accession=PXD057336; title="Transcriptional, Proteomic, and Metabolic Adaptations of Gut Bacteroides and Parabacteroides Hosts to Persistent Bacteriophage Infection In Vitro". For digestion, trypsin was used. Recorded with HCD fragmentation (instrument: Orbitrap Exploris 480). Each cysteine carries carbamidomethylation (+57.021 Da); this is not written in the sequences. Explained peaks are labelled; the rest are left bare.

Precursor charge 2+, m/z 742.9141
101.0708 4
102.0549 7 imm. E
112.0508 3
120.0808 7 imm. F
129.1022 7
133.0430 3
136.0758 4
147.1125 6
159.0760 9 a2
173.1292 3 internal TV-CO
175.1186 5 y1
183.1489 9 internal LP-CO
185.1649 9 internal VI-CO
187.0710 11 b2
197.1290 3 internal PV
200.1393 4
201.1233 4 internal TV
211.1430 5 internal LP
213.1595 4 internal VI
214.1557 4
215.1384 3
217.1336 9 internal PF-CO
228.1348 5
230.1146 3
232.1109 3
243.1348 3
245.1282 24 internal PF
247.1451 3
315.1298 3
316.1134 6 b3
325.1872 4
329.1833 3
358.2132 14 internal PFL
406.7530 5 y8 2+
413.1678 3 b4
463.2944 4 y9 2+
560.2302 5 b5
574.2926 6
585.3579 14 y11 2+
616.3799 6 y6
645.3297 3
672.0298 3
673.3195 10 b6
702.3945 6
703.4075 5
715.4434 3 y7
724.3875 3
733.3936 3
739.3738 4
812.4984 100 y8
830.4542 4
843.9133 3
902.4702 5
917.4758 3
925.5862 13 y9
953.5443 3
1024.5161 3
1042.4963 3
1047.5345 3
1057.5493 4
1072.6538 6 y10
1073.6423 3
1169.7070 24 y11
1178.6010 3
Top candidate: N(+0.98)AEPFLPVGTVIAR - very strong, 98%
Mods: deamidation on N1
Chemical formula: C68H109N17O20
Calculated monoisotopic mass: 1483.8035 Da
Mass error: +6.8 ppm
Intensity explained: 71%
Cleavages seen: 8 of 13
Observed mass: 1483.814 Da
Order taken from the database: N1-A2, G9-A13